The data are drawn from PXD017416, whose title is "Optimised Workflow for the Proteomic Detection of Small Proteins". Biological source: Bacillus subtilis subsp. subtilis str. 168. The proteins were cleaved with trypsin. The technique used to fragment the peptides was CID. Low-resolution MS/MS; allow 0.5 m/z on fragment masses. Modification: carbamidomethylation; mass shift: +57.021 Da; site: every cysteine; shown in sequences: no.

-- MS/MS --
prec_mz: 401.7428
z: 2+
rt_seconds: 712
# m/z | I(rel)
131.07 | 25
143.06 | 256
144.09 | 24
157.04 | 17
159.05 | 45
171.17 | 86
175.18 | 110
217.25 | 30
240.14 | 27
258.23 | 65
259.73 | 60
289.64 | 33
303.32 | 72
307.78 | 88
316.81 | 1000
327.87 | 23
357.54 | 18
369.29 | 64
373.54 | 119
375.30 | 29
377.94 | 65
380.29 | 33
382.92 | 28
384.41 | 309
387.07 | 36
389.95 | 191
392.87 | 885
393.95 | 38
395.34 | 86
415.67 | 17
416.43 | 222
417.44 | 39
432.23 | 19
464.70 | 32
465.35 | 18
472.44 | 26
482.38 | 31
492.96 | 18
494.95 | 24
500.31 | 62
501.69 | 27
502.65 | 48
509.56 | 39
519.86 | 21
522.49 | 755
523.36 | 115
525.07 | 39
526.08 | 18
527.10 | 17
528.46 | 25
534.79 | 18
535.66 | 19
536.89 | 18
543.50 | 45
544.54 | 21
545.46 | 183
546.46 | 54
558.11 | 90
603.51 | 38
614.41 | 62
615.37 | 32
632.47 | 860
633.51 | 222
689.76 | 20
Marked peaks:
ion	m/z
y1 +R	175.18
y2 +K	303.32
y3 +L	416.43
y4 +E	545.46
y5 +S	632.47
y5(2+)	316.81
y6(2+) +L	373.54
b2 +GL	171.17
b3 +S	258.23
b5 +EL	500.31
y4-17	528.46
y5-18	614.41
y5-18(2+)	307.78
b3-18	240.14
b4-18	369.29
b5-18	482.38
a2	143.06
parent-18(2+)	392.87
y3 iso1	417.44
y4 iso1	546.46
y5 iso1	633.51
ID: GLSELKR
Assignment confidence: 0.99
Modified residues: none | Molecular formula: C34H63N11O11 | Monoisotopic mass: 801.4709 Da | Mass error: +0.2 ppm | Explained intensity: 63% | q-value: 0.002 | Organism: Bacillus subtilis